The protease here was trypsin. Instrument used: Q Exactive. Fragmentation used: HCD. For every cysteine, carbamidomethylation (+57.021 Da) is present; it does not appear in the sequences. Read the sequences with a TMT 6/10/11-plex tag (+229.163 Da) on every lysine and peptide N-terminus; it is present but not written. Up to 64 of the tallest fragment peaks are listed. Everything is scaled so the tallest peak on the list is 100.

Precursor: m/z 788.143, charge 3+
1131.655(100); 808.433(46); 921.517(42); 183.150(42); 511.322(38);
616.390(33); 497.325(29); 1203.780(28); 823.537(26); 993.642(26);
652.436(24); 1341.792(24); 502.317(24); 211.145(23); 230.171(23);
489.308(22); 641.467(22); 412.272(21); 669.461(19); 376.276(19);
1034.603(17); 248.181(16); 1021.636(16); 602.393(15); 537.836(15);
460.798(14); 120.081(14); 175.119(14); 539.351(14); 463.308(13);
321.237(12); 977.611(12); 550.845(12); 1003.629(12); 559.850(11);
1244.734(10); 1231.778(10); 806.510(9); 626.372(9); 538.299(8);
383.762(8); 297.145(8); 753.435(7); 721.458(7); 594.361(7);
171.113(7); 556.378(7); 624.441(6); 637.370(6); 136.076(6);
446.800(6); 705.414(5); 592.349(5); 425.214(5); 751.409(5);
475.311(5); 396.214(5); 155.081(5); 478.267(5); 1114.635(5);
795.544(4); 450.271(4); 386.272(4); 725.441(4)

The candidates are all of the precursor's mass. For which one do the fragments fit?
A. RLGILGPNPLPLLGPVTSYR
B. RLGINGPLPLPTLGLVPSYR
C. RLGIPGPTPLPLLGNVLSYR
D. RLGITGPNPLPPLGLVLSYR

C; RLGIPGPTPLPLLGNVLSYR.

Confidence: 0.99
Ions assigned: 175.12 y_1 | 425.21 y_3 | 538.30 y_4 | 637.37 y_5 | 751.41 y_6 | 808.43 y_7 | 921.52 y_8 | 1034.60 y_9 | 1131.66 y_10 | 1244.73 y_11 | 1341.79 y_12 | 386.27 b_1 | 556.38 b_3 | 669.46 b_4 | 383.76 b_5(2+) | 823.54 b_6 | 412.27 b_6(2+) | 460.80 b_7(2+) | 1021.64 b_8 | 511.32 b_8(2+) | 559.85 b_9(2+) | 1231.78 b_10 | 616.39 b_10(2+) | 721.46 b_12(2+) | 806.51 b_14(2+) | 1114.64 y_10-NH3 | 539.35 b_3-NH3 | 652.44 b_4-NH3 | 1003.63 b_8-H2O | 502.32 b_8-H2O(2+) | 550.85 b_9-H2O(2+) | 641.47 a_4 | 795.54 a_6 | 993.64 a_8 | 1203.78 a_10 | 155.08 PG internal | 171.11 LG internal | 183.15 IP-CO internal | 211.15 IP internal | 594.36 PLLGNV internal | 136.08 imm Y | 230.17 tag ion